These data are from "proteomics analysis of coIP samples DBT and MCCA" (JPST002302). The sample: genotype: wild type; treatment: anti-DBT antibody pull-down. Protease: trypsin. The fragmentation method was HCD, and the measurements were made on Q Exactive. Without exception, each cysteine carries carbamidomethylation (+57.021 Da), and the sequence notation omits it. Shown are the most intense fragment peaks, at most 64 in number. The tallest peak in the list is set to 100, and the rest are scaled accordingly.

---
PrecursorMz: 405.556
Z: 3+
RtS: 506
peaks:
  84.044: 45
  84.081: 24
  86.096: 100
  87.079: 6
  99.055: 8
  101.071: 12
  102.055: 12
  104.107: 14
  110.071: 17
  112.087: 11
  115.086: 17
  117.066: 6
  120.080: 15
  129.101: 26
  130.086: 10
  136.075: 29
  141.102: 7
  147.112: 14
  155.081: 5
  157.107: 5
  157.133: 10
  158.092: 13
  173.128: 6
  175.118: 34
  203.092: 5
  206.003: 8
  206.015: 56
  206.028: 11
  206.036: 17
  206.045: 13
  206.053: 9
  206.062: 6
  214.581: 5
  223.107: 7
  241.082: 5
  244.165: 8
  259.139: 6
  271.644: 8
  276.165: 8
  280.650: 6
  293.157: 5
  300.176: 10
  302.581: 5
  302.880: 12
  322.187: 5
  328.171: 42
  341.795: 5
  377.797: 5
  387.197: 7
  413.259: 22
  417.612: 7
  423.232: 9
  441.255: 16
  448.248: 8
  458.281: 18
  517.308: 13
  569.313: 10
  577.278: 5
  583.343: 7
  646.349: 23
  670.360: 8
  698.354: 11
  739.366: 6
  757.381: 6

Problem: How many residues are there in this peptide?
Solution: The peptide has 10 residues.

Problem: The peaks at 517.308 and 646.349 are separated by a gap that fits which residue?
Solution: The distance between the peaks is 129.041, which fits the residue mass of glutamate (E), 129.043.

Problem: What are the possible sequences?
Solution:
#1 RGNIQEIQTR (confidence 99%)

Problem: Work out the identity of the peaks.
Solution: y1 at 175.118, y2 at 276.165, y4 at 517.308, y5 at 646.349, b3 at 328.171, b4 at 441.255, b5 at 569.313, b6 at 698.354, y1-H2O at 157.107, y1-NH3 at 158.092, y2-NH3 at 259.139, y3-NH3 at 387.197, y6-NH3 at 757.381, b2-NH3++ at 99.055, a3 at 300.176, a4 at 413.259, a6 at 670.360, immonium E-H2O at 84.044, immonium L/I at 86.096, immonium Q at 101.071, immonium E at 102.055, immonium R-NH3 at 112.087

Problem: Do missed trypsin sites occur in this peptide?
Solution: 1 found, after R1.

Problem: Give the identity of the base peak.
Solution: The ion immonium L/I accounts for m/z 86.096: the immonium ion of leucine or isoleucine.

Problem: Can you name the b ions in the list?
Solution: b3, b4, b5 and b6.